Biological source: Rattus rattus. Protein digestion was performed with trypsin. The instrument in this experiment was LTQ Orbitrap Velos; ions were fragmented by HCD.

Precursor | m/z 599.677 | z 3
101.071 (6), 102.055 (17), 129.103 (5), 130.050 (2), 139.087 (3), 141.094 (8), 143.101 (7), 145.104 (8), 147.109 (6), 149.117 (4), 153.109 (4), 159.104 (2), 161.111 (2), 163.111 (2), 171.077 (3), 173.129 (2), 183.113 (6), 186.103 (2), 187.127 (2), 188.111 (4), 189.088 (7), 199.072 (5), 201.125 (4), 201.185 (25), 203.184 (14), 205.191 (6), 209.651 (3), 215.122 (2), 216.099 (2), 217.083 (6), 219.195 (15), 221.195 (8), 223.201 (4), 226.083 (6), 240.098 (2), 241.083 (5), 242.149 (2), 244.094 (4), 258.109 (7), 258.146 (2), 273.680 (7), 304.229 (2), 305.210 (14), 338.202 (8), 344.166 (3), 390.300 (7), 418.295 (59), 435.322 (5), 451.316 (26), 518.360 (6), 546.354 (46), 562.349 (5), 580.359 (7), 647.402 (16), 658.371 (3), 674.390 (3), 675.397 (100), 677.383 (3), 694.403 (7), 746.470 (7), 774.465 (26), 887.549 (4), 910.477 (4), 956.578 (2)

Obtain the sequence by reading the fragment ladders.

A neutral mass of 1796.009 Da follows from the precursor at m/z 599.677 with charge 3+.

Series: y; read from: C-terminus; start: water plus a proton (19.018):
y1 451.316: +432.298 = K(+304.21)
y2 580.359: +129.043 = E
y3 694.403: +114.044 = N
y5 910.477: +216.074 = a mass that would fit D + T, or E + S
From the final y ion to the full peptide (MH+): 886.54 = a gap, left open

For the b series, read from the N-terminus and start from a proton (1.007):
b1 418.295: +417.288 = L/I with the terminal +304.21
b2 546.354: +128.059 = Q
b3 675.397: +129.043 = E
b4 774.465: +99.068 = V
b5 887.549: +113.084 = L/I

Sequence with mass gaps: [+304.2054]-LQEVL<gap 216.074>NEK[+304.2054]. I and L are not distinguished.

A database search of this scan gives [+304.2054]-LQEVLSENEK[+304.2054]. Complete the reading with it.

216.074: SE, 216.075 by calculation
The peptide's calculated mass is 1796.014 Da.

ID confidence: near certain, 99%
Marked peaks:
imm(Q): 101.071
imm(E): 102.055
LS-CO internal: 173.129
LS-H2O internal: 183.113
SE-CO internal: 189.088
SE-H2O internal: 199.072
LS internal: 201.125
EN-CO internal: 216.099
SE internal: 217.083
EN-H2O internal: 226.083
QE-H2O internal: 240.098
EN internal: 244.094
QE internal: 258.109
tag ion: 305.210
a1: 390.300
b1: 418.295
y1: 451.316
a2: 518.360
b2: 546.354
y2-H2O: 562.349
y2: 580.359
a3: 647.402
b3-NH3: 658.371
b3: 675.397
y3: 694.403
a4: 746.470
b4: 774.465
b5: 887.549
y5: 910.477
b6-H2O: 956.578